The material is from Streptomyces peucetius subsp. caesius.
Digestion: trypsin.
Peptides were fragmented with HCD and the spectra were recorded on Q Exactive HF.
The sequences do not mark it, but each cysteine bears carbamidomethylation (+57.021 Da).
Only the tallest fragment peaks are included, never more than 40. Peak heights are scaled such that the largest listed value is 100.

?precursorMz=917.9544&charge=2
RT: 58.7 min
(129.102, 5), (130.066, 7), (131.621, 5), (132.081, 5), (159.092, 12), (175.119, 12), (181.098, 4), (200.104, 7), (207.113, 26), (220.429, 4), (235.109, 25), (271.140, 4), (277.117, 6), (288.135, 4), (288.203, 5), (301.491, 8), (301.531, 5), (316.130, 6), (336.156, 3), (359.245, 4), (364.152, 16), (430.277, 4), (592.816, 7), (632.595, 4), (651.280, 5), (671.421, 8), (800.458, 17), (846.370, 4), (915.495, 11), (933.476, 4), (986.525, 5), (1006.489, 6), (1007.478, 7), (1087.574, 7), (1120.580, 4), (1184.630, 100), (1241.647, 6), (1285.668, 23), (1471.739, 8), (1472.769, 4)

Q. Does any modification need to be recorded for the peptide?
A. No modifications to list.

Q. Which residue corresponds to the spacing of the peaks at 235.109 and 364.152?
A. They sit 129.043 apart, and that matches glutamate (E) (residue mass 129.043).

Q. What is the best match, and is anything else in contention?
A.
- SFEWTPTADEAGLAALR, 99%

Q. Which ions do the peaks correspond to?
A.
159.092: W immonium
175.119: y1
207.113: a2
235.109: b2
277.117: FE internal
288.135: WT internal
288.203: y2
316.130: EW internal
336.156: a3
359.245: y3
364.152: b3
430.277: y4
592.816: y12²⁺
651.280: b5
671.421: y7
800.458: y8
915.495: y9
986.525: y10
1087.574: y11
1184.630: y12
1285.668: y13
1471.739: y14

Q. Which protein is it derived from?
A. BlaI/MecI/CopY family transcriptional regulator (OGH68_17935, A0ABY6I838), residues 75 to 91.

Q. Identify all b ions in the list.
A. b2, b3 and b5.

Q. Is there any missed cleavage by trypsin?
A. Count: 0.